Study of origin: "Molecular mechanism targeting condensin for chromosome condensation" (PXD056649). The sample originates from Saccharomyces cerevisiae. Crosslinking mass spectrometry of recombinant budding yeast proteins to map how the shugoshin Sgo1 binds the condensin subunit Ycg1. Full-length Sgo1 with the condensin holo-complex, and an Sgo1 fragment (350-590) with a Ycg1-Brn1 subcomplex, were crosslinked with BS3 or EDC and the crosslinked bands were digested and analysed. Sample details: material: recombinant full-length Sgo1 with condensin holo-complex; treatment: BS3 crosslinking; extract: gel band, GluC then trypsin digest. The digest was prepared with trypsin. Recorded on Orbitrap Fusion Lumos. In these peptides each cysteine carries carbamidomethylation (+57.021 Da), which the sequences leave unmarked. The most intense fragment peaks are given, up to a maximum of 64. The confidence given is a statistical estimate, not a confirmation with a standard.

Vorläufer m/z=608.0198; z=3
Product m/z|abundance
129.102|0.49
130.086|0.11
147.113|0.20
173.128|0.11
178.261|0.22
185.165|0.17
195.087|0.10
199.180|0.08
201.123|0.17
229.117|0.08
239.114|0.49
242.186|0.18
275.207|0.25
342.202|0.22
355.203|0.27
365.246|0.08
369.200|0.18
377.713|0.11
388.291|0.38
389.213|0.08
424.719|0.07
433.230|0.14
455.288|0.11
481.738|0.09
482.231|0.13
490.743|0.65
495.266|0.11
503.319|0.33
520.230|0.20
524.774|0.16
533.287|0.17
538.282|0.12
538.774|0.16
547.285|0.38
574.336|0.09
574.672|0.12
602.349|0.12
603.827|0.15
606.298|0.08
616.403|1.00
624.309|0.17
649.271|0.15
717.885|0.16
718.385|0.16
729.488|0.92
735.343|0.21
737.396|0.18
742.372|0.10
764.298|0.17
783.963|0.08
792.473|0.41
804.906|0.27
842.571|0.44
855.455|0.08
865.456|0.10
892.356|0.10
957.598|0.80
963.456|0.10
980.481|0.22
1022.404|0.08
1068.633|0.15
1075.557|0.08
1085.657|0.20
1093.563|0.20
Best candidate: THKQELQDLILDLKK - 99%
PTMs: none
Calculated mass: 1821.0360 Da
Explained intensity: 80%
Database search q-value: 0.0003
Source protein: Structural maintenance of chromosomes protein 4 (SMC4, Q12267)
Location: 605-619
Neutral mass: 1821.038 Da
Order not shown by the fragments: K3-Q4
Interpreted peaks:
y1	147.113
y2	275.207
y3	388.291
y4	503.319
y5	616.403
y6	729.488
y6++	365.246
y7	842.571
y8	957.598
y9	1085.657
y13++	792.473
y14+++	574.336
b2	239.114
b4	495.266
b5	624.309
b6	737.396
b6++	369.200
b7	865.456
b7++	433.230
b8	980.481
b8++	490.743
b9	1093.563
b9++	547.285
b10++	603.827
b12++	717.885
y1-H2O	129.102
y1-NH3	130.086
y9-NH3	1068.633
y13-NH3++	783.963
b5-H2O	606.298
b7-NH3++	424.719
b8-NH3	963.456
b8-H2O++	481.738
b8-NH3++	482.231
b9-H2O	1075.557
b9-H2O++	538.282
b9-NH3++	538.774
precursor-NH3+++	602.349
internal-DL-CO	201.123
internal-DL	229.117
internal-LK	242.186
internal-DLI	342.202
internal-DLIL	455.288
y14+++ M+1	574.672
b12++ M+1	718.385